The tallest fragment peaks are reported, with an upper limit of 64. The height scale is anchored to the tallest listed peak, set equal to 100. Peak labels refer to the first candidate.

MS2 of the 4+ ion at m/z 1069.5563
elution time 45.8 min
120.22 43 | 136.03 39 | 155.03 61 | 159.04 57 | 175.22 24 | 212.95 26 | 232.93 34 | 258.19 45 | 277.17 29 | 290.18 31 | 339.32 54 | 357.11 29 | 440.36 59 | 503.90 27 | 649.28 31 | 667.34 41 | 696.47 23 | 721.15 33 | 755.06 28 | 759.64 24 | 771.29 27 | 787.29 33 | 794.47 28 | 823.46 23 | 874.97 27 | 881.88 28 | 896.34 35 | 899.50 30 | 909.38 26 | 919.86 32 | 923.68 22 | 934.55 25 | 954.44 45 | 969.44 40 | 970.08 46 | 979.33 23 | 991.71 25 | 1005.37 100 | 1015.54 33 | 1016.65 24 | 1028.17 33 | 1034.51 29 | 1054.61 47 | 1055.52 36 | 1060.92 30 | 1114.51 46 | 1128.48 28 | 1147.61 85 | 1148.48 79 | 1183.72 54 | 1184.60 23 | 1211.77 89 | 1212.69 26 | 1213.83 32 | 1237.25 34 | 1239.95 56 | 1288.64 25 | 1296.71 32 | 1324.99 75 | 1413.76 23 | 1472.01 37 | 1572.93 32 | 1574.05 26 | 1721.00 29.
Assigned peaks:
  823.46 y6
  954.44 y7 +M
  1211.77 y10 +SGL
  1324.99 y11 +I
  1472.01 y12 +F
  1572.93 y13 +T
  787.29 y13 2+
  896.34 y15 2+ +AF
  1005.37 y17 2+ +AF
  1054.61 y18 2+ +V
  1147.61 y19 2+ +W
  1239.95 y21 2+ +LA
  1296.71 y22 2+ +I
  1413.76 y24 2+ +SF
  277.17 b2 +LY
  440.36 b3 +Y
  794.47 b6 +LLQ
  923.68 b7 +E
  899.50 b15 2+
  759.64 y19-H2O 3+
  120.22 imm. F
  136.03 imm. Y
  159.04 imm. W
  1574.05 y13 13C
Peptide call: LYYLLQEGSYGYSFILAWVAFAFTFISGLMYMILRK
Conf.: confident, 99%
Modified residues: none; Error: -1.6 ppm; Share of listed intensity explained: 44%; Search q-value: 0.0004; Order taken from the database: L1-Y2, L4-Q6, G8-Y12, S13-F14, L16-A17, A20-F21, A22-F23, S27-L29, Y31-K36

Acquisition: The sample analysed here came from Mus musculus. Sample details: strain: C57BL/6J; material: sciatic nerve myelin fraction (pooled nerves); extract: myelin isolated by sucrose gradient ultracentrifugation. Protease used: trypsin. Instrument and fragmentation method: Orbitrap Fusion Lumos, HCD. Low-resolution MS/MS; allow 0.5 m/z on fragment masses.